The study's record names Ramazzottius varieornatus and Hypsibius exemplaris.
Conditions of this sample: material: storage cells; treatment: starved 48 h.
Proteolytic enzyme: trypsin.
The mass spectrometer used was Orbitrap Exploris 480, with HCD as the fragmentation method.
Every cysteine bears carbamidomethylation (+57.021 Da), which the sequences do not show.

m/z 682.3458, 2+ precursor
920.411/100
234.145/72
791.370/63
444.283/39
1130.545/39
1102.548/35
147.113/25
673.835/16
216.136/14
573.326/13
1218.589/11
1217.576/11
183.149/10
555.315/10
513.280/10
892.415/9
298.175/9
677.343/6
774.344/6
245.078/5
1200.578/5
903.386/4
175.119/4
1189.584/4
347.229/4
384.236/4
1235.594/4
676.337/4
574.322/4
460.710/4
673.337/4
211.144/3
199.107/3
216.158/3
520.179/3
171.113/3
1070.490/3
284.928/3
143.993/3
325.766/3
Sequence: RLNEYDEPLSK
Estimated confidence: 99%
Alternative assignments: none
Modifications: none; Chemical formula: C59H94N16O21; Calculated mass: 1362.6779 Da; Bonds covered: 8 of 10; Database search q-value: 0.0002; Species: Ramazzottius varieornatus; Order not fixed by the main ion series: R1-N3
Fragment assignments:
y1 147.113
y2 234.145
y3 347.229
y4 444.283
y5 573.326
b3 384.236
b4 513.280
b5 676.337
b6 791.370
b7 920.411
b7++ 460.710
b9 1130.545
b10 1217.576
y2-H2O 216.136
y5-H2O 555.315
y10-H2O 1189.584
b6-NH3 774.344
b7-NH3 903.386
a7 892.415
a9 1102.548
p-H2O++ 673.337
p-NH3++ 673.835
internal PL-CO 183.149
internal PL 211.144
internal DE 245.078
internal PLS 298.175
b10 M+1 1218.589